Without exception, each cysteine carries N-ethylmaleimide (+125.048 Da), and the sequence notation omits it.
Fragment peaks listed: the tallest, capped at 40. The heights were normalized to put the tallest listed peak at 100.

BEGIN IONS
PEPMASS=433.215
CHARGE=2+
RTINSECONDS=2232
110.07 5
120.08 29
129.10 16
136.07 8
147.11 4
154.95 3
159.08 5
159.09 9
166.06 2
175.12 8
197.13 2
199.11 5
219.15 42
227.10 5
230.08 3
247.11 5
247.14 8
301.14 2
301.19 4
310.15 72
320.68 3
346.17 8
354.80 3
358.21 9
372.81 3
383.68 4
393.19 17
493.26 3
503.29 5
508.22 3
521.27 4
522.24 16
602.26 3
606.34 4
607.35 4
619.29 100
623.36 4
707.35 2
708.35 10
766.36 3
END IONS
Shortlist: {"VFPESMR": "95%"}
Formula: C38H60N10O11S
Explained intensity: 70%
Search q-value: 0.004
Stretches of unproven order: S5-M6
Peak labels:
- y1, 175.12
- y3, 393.19
- y4, 522.24
- y5, 619.29
- y5(2+), 310.15
- y6, 766.36
- y6(2+), 383.68
- b2, 247.14
- y5-NH3, 602.26
- y5-H2O(2+), 301.14
- a2, 219.15
- int PE-CO, 199.11
- int PE, 227.10
- immonium F, 120.08

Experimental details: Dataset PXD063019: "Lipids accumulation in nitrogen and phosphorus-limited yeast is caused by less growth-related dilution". Species listed for the study: Yarrowia lipolytica and Rhodotorula toruloides. For digestion, trypsin was used. Fragment ions were generated by HCD.